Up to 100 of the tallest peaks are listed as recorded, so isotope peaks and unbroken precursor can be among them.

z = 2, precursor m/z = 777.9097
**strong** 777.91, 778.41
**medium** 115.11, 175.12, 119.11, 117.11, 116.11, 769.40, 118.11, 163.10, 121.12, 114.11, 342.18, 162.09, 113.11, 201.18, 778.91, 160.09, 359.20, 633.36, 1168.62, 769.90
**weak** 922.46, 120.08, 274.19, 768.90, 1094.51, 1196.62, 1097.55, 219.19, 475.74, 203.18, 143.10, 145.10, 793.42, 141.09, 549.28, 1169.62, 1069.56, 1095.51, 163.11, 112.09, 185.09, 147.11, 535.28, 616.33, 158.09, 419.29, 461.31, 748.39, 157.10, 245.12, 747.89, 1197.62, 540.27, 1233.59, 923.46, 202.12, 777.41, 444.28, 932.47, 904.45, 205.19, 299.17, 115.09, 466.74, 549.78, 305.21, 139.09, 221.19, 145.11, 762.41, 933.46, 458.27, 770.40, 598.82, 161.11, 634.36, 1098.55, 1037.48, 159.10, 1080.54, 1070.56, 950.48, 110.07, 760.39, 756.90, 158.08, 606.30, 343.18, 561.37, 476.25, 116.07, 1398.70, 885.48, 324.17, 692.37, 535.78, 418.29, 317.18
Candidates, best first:
1) (+304.21)-RGN(+0.98)ETSFVPSR [0.99]
PTMs: an iTRAQ 8-plex tag on the N-terminus and deamidation on N3
Monoisotopic mass: 1553.8105 Da
Precursor error: -3.6 ppm
Source protein: Myosin-11 (MYH11, P35749)
Position in protein: 1930-1940
Neutral mass: 1553.805 Da
Residues whose order the peaks leave open: P9-S10
Fragment assignments:
112.09 R-NH3 immonium
113.11 reporter ion
114.11 reporter ion
115.11 reporter ion
116.11 reporter ion
117.11 reporter ion
118.11 reporter ion
119.11 reporter ion
121.12 reporter ion
157.10 int(PS-CO)
158.09 y1-NH3
175.12 y1
185.09 int(PS)
245.12 y2-NH3
342.18 y3-NH3
343.18 y3-NH3 isotope
359.20 y3
458.27 y4
461.31 b1
466.74 b6-H2O^2+
475.74 b6^2+
476.25 b6^2+ isotope
540.27 b7-H2O^2+
549.28 b7^2+
549.78 b7^2+ isotope
598.82 b8^2+
616.33 b3-NH3
633.36 b3
634.36 b3 isotope
692.37 y6
762.41 b4
768.90 precursor-H2O^2+
769.40 precursor-NH3^2+
769.90 precursor-NH3^2+ isotope
770.40 precursor-NH3^2+ 2nd isotope
777.91 precursor^2+
778.41 precursor^2+ isotope
778.91 precursor^2+ 2nd isotope
793.42 y7
904.45 y8-H2O
922.46 y8
923.46 y8 isotope
932.47 b6-H2O
933.46 b6-H2O isotope
950.48 b6
1037.48 y9
1069.56 a7
1070.56 a7 isotope
1080.54 b7-NH3
1094.51 y10
1095.51 y10 isotope
1097.55 b7
1098.55 b7 isotope
1168.62 a8
1169.62 a8 isotope
1196.62 b8
1197.62 b8 isotope

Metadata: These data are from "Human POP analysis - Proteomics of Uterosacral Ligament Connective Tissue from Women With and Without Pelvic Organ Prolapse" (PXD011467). Species of origin: Homo sapiens. Recorded for this sample: material: uterosacral ligament connective tissue. Protein digestion was performed with trypsin. The peptides were measured on Q Exactive.